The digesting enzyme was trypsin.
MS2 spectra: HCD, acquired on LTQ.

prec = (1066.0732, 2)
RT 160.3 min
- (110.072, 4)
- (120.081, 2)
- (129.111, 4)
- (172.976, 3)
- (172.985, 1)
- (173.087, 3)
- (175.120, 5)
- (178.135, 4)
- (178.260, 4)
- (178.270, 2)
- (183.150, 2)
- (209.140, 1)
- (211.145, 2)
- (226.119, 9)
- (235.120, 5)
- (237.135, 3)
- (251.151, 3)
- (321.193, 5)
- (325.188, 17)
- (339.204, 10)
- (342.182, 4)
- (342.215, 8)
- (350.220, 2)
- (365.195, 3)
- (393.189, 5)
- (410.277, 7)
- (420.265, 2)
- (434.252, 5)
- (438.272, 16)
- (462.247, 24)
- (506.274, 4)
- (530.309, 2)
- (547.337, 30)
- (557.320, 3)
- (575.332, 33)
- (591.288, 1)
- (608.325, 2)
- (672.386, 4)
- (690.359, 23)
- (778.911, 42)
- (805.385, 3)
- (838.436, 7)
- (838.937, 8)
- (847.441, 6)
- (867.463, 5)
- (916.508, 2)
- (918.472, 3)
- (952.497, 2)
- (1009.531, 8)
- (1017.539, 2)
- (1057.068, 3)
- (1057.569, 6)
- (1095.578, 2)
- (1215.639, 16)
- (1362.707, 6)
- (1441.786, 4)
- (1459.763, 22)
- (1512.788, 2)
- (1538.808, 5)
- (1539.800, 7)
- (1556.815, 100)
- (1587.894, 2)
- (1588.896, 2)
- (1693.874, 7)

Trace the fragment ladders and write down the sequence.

The uncharged mass of the precursor at m/z 1066.0732 (2+) is 2130.132 Da.

y series, C-terminal end first, starting from the mass of water plus a proton (19.018):
y1 175.120: +156.102 = R
y3 462.247: +287.127 = a gap that could be M + R, or T + W
y4 591.288: +129.041 = E
y5 690.359: +99.071 = V
y6 805.385: +115.026 = D
y7 918.472: +113.087 = L/I
y8 1017.539: +99.067 = V
y10 1215.639: +198.100 = a gap that could be P + T
y11 1362.707: +147.068 = F
y12 1459.763: +97.056 = P
y13 1556.815: +97.052 = P
y14 1693.874: +137.059 = H
The last y ion falls 437.27 short of MH+, which corresponds to a gap (residues unknown)

b ions: N-terminus first, starting mass one proton (1.007):
b2 211.145: +210.138 = a gap that could be L/I + P
b3 339.204: +128.059 = Q
b4 438.272: +99.068 = V
b5 575.332: +137.060 = H
b6 672.386: +97.054 = P
b8 916.508: +244.122 = a gap that could be F + P, or L/I + M
b? 1441.786: +525.278 = a gap (residues unknown)

These steps get as far as (210.138 Da)QVHPPF(198.100 Da)VLDVE(287.127 Da)R, leaving the gaps open. Any L could be I.

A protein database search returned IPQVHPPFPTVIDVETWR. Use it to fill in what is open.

210.138 = IP (calculated 210.137)
198.100 = PT (calculated 198.100)
287.127 = TW (calculated 287.127)
Total: 2130.126 Da calculated, 2130.132 Da from the precursor.

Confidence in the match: almost certain
Assignments: 110.072 = immonium H, 120.081 = immonium F, 175.120 = y1, 183.150 = a2, 209.140 = VH-CO internal, 211.145 = b2, 226.119 = PQ internal, 235.120 = HP internal, 237.135 = VH internal, 321.193 = b3-H2O, 325.188 = PQV internal, 339.204 = b3, 342.182 = PPF internal, 365.195 = QVH internal, 410.277 = a4, 420.265 = b4-H2O, 438.272 = b4, 462.247 = y3, 547.337 = a5, 557.320 = b5-H2O, 575.332 = b5, 591.288 = y4, 608.325 = y10 2+, 672.386 = b6, 690.359 = y5, 778.911 = y13 2+, 805.385 = y6, 838.436 = y14-H2O 2+, 838.937 = y14-H2O 2+ iso1, 847.441 = y14 2+, 916.508 = b8, 918.472 = y7, 952.497 = y16-NH3 2+, 1009.531 = y17 2+, 1017.539 = y8, 1057.068 = precursor-H2O 2+, 1057.569 = precursor-NH3 2+, 1215.639 = y10, 1362.707 = y11, 1441.786 = b13, 1459.763 = y12, 1538.808 = y13-H2O, 1539.800 = y13-NH3, 1556.815 = y13, 1693.874 = y14